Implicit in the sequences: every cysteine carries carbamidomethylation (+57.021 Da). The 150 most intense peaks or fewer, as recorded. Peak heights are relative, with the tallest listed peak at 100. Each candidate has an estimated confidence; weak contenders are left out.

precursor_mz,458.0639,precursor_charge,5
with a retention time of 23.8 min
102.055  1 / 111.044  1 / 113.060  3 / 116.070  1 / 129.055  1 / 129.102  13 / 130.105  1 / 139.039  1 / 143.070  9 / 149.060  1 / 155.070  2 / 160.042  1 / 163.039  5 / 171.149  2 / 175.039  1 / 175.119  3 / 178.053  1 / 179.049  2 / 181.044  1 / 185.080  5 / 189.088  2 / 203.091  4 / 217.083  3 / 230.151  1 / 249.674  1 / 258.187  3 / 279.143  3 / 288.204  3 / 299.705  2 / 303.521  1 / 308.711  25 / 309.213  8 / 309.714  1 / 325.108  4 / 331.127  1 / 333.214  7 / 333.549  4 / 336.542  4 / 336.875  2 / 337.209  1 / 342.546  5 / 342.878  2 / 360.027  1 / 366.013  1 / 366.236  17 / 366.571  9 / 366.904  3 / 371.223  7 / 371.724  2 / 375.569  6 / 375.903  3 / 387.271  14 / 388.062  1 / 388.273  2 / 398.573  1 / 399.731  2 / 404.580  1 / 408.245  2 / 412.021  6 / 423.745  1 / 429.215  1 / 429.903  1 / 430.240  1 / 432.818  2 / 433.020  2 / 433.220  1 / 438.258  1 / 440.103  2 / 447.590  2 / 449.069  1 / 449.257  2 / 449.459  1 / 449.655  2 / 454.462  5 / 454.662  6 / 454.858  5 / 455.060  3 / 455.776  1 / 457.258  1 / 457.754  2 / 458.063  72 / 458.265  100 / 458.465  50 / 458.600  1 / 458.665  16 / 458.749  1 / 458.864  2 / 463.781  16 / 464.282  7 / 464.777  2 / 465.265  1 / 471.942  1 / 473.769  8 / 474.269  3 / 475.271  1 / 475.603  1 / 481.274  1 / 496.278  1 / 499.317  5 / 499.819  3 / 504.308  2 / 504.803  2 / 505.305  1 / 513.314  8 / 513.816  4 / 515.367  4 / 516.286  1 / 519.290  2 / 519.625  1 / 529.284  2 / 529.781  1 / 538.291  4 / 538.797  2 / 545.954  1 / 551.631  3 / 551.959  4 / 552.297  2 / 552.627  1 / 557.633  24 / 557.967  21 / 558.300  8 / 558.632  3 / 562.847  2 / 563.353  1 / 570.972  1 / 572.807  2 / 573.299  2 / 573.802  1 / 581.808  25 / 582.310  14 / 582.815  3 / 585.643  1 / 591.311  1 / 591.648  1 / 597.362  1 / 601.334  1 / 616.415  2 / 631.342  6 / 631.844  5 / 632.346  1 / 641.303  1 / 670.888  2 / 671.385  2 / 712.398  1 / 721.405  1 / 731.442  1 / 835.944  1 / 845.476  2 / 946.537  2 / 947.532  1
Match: TRRIVDGKVVSETNDTKVLR
Est. probability: 0.99
Mods: none; Precursor mass error: +0.7 ppm; Share of listed intensity explained: 76%; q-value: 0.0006; From protein: Keratin, type I cytoskeletal 18 (KRT18, P05783); Protein positions: 410-429; Taxon: Homo sapiens
What each peak is:
m/z 102.06: immonium E
m/z 175.12: y1
m/z 189.09: internal-SE-28
m/z 217.08: internal-SE
m/z 230.15: internal-TK
m/z 249.67: y4-17^2
m/z 258.19: y4^2
m/z 288.20: y2
m/z 299.71: y5-18^2
m/z 308.71: y5^2
m/z 309.21: y5^2 13C
m/z 309.71: y5^2 13C2
m/z 331.13: internal-TND
m/z 342.55: b9^3
m/z 342.88: b9^3 13C
m/z 371.22: b6^2
m/z 371.72: b6^2 13C
m/z 375.57: b10^3
m/z 375.90: b10^3 13C
m/z 387.27: y3
m/z 388.27: y3 13C
m/z 399.73: b7^2
m/z 404.58: b11^3
m/z 447.59: b12^3
m/z 454.46: prec-18^5
m/z 454.66: prec-17^5
m/z 454.86: prec-17^5 13C
m/z 455.06: prec-17^5 13C2
m/z 458.06: prec^5
m/z 458.27: prec^5 13C
m/z 458.47: prec^5 13C2
m/z 458.67: prec^5 13C3
m/z 463.78: b8^2
m/z 464.28: b8^2 13C
m/z 473.77: y8^2
m/z 474.27: y8^2 13C
m/z 481.27: b13^3
m/z 504.31: b9-18^2
m/z 504.80: b9-17^2
m/z 505.31: b9-17^2 13C
m/z 513.31: b9^2
m/z 513.82: b9^2 13C
m/z 515.37: y4
m/z 519.29: b14^3
m/z 519.63: b14^3 13C
m/z 529.28: y9-18^2
m/z 529.78: y9-18^2 13C
m/z 538.29: y9^2
m/z 538.80: y9^2 13C
m/z 557.63: b15^3
m/z 557.97: b15^3 13C
m/z 558.30: b15^3 13C2
m/z 558.63: b15^3 13C3
m/z 562.85: b10^2
m/z 563.35: b10^2 13C
m/z 572.81: y10-18^2
m/z 573.30: y10-17^2
m/z 573.80: y10-17^2 13C
m/z 581.81: y10^2
m/z 582.31: y10^2 13C
m/z 582.82: y10^2 13C2
m/z 591.31: b16^3
m/z 591.65: b16^3 13C
m/z 597.36: b11-18^2
m/z 616.42: y5
m/z 631.34: y11^2
m/z 631.84: y11^2 13C
m/z 632.35: y11^2 13C2
m/z 670.89: b12^2
m/z 671.39: b12^2 13C
m/z 721.41: b13^2
m/z 731.44: y6
m/z 835.94: b15^2
m/z 946.54: y8
m/z 947.53: y8 13C

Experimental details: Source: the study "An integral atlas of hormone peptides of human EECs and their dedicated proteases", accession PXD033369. Species: Homo sapiens. Sample conditions: genotype: CPE knockout. Was there a digestion step? No, the peptides were measured without protease treatment. Instrument: Orbitrap Exploris 480.